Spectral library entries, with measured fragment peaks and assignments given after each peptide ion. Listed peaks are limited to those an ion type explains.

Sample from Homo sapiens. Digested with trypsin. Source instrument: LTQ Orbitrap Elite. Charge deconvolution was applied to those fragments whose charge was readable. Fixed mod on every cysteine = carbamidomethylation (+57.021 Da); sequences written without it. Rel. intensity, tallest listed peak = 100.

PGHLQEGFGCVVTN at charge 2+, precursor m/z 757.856
110.071	6	imm(H)
133.043	4	imm(C(cam))
133.060	31	y1
173.130	5	internal VT-28
201.122	17	internal VT
216.098	10	y2-18
217.081	18	y2-17
234.108	59	y2
292.139	6	b3
333.177	6	y3
405.222	10	b4
462.224	5	b9^2
533.283	4	b5
533.728	8	b10-17^2
582.762	5	b11-18^2
641.311	4	b12^2
662.329	11	b6
682.833	5	b13-18^2
866.419	19	b8
923.441	7	b9
1055.473	40	a10
1083.470	100	b10
1154.542	28	a11
1182.541	61	b11
1281.622	18	b12
Confidence in the match: very high, 99%

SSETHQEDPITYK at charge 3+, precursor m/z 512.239
110.071	3	imm(H)
129.102	23	y1-18
130.087	4	y1-17
136.076	100	imm(Y)
147.076	11	a2
147.113	8	y1
157.061	2	b2-18
175.071	5	b2
310.176	3	y2
411.225	6	y3
621.360	17	y5
993.487	4	y8
1130.548	7	y9
1231.603	6	y10
1342.623	8	y11-18
1360.635	9	y11
1429.666	3	y12-18
1447.671	15	y12
Confidence in the match: very high, 99%

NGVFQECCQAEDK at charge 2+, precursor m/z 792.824
120.081	19	imm(F)
129.102	4	y1-18
144.076	8	a2
147.112	3	y1
172.072	48	b2
243.145	8	a3
253.130	3	b3-18
254.113	8	b3-17
262.140	11	y2
271.140	77	b3
272.069	7	internal EC-18
276.135	11	internal FQ
290.080	4	internal EC
373.175	4	y3-18
391.181	5	y3
418.207	5	b4
462.218	11	y4
575.713	4	y9-17^2
584.221	3	y9^2
649.246	5	y10-17^2
750.309	10	y6
910.338	28	y7
1021.366	5	y8-18
1039.381	42	y8
1149.421	15	y9-18
1167.437	31	y9
1314.508	100	y10
Confidence in the match: very high, 99%